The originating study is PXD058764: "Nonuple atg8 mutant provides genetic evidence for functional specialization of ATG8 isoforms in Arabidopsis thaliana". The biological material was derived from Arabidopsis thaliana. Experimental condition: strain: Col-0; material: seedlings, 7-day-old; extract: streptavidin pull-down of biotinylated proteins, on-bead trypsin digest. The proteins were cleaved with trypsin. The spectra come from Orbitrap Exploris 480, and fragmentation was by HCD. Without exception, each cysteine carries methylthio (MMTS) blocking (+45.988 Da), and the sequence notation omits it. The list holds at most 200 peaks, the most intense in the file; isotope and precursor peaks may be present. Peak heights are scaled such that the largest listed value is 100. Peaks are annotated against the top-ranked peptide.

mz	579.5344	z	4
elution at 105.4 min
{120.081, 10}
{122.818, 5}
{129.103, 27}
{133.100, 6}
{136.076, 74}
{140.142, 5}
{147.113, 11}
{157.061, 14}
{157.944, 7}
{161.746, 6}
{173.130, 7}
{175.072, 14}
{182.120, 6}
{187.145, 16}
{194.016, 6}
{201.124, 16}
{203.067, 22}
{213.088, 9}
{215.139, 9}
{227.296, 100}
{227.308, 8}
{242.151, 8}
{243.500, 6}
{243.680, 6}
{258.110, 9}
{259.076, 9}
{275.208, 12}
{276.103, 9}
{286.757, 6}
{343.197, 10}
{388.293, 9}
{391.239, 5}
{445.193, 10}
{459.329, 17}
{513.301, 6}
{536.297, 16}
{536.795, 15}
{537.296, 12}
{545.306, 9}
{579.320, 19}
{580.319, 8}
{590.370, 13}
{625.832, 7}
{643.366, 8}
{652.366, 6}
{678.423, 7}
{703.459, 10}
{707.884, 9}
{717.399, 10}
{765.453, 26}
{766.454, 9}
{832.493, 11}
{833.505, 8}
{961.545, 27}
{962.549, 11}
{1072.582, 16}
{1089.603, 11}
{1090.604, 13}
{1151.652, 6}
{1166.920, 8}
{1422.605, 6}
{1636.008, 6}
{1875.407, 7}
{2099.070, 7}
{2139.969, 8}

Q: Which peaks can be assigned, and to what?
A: 147.113 -> y1, 275.208 -> y2, 388.293 -> y3, 459.329 -> y4, 590.370 -> y5, 703.459 -> y6, 832.493 -> y7, 961.545 -> y8, 1089.603 -> y9, 545.306 -> y9²⁺, 652.366 -> y11²⁺, 203.067 -> b2, 445.193 -> b4, 129.103 -> y1-H2O, 1072.582 -> y9-NH3, 536.297 -> y9-H2O²⁺, 643.366 -> y11-H2O²⁺, 707.884 -> y12-H2O²⁺, 175.072 -> a2, 187.145 -> internal TL-CO, 215.139 -> internal TL, 242.151 -> internal LQ, 258.110 -> internal QE, 276.103 -> internal M[+15.9949]Q, 343.197 -> internal TLQ, 136.076 -> Y immonium, 536.795 -> y9-H2O²⁺ 13C, 537.296 -> y9-H2O²⁺ 13C2, 962.549 -> y8 13C, 1090.604 -> y9 13C

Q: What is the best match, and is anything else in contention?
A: SDLEM[+15.9949]QYETLQEELMALKK
Assignment confidence: very strong, 99%
Lower-ranked matches: -

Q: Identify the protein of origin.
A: Keratin, type I cytoskeletal 9 (KRT9, P35527, Homo sapiens), residues 272 to 290.

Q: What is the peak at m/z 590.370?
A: It is y5 at m/z 590.370: the last 5 residues (MALKK), charge 1+.

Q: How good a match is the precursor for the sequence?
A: With a calculated m/z of 579.5341, the error comes to +0.5 ppm.

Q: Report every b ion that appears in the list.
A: b2 and b4.